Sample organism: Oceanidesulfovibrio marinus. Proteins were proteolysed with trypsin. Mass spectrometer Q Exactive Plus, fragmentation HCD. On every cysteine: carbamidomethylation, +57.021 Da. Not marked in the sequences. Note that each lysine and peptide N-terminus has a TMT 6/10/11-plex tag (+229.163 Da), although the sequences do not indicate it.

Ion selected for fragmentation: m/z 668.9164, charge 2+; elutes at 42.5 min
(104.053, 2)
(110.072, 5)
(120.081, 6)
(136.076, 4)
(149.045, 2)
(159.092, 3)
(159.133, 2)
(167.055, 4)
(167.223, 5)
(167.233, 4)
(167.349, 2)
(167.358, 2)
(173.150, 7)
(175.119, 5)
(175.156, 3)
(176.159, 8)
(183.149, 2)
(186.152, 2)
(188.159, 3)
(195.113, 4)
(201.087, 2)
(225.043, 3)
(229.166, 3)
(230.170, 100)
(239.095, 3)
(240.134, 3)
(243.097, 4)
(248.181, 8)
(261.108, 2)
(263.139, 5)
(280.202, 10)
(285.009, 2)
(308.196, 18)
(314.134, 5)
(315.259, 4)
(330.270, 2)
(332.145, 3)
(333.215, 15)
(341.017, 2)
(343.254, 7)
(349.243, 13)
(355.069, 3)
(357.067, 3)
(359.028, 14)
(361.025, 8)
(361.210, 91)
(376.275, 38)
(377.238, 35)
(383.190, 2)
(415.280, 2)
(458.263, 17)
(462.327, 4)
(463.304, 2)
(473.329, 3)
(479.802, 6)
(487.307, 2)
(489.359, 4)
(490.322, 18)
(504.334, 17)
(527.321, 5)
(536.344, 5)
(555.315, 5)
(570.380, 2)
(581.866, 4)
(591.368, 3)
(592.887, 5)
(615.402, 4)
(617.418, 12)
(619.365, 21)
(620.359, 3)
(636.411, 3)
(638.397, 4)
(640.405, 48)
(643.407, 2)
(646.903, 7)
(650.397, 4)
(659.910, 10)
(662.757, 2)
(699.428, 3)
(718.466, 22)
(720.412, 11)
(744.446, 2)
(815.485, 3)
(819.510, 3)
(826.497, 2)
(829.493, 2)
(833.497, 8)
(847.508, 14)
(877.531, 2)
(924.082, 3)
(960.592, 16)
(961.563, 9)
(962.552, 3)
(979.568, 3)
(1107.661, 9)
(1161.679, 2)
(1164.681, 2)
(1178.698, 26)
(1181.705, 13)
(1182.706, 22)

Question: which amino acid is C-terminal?
The residue is lysine (K).

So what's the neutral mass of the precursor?
From (m/z − 1.00728) × 2 we get 1335.818 Da.

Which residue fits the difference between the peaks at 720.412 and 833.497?
The separation is 113.085, consistent with leucine or isoleucine (L/I) at residue mass 113.084.

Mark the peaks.
376.275 = y1 +K | 504.334 = y2 +Q | 617.418 = y3 +L | 718.466 = y4 +T | 847.508 = y5 +E | 960.592 = y6 +L | 377.238 = b1 +F | 490.322 = b2 +L | 619.365 = b3 +E | 720.412 = b4 +T | 833.497 = b5 +L | 961.563 = b6 +Q | 487.307 = y2-NH3 | 829.493 = y5-H2O | 815.485 = b5-H2O | 349.243 = a1 | 462.327 = a2 | 591.368 = a3 | 659.910 = parent-H2O 2+ | 120.081 = imm(F) | 230.170 = cleaved tag

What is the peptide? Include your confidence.
FLETLQK 99%

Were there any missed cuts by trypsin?
No site was missed.

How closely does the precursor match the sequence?
The m/z calculates to 668.9157, so the error is +1.1 ppm.

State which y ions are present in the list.
y1, y2, y3, y4, y5 and y6.

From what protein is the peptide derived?
Radical SAM protein (E8L03_00650, A0ABX6NAA5), residues 380 to 386.